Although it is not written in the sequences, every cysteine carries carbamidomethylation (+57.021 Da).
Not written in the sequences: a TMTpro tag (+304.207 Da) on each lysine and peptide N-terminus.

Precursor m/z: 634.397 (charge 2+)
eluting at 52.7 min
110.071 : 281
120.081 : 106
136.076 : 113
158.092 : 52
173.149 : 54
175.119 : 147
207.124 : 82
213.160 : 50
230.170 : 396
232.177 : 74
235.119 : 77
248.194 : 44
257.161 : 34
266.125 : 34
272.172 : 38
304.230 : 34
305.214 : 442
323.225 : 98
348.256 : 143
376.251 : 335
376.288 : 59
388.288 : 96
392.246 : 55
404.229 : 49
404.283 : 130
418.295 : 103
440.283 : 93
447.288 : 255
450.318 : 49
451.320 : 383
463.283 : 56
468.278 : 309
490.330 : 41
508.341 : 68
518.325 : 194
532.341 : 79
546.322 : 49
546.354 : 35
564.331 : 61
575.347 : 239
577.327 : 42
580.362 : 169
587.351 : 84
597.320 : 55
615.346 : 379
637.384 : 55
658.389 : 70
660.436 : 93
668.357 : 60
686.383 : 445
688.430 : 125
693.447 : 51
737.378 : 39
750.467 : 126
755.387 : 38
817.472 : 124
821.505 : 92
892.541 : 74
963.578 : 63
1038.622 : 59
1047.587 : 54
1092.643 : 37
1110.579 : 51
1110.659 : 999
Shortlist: {"AAAGIEK": "99%"}
Mods: only the fixed ones; Monoisotopic mass: 1266.7793 Da; Bonds covered: 6 of 6; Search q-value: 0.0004; Organism: Mus musculus; Order taken from the database: none
Labelled peaks: y1 451.320, y2 580.362, y3 693.447, y4 750.467, y5 821.505, y6 892.541, b1 376.251, b2 447.288, b3 518.325, b4 575.347, b5 688.430, b6 817.472, a1 348.256, a3 490.330, a5 660.436, intact tag 305.214

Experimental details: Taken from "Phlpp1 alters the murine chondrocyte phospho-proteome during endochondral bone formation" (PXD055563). The origin of the sample is Mus musculus. Conditions of this sample: material: chondrocytes; extract: total protein (unenriched); fraction: 06. Digestion of the proteins employed trypsin. Mass spectrometer used: Orbitrap Fusion Lumos.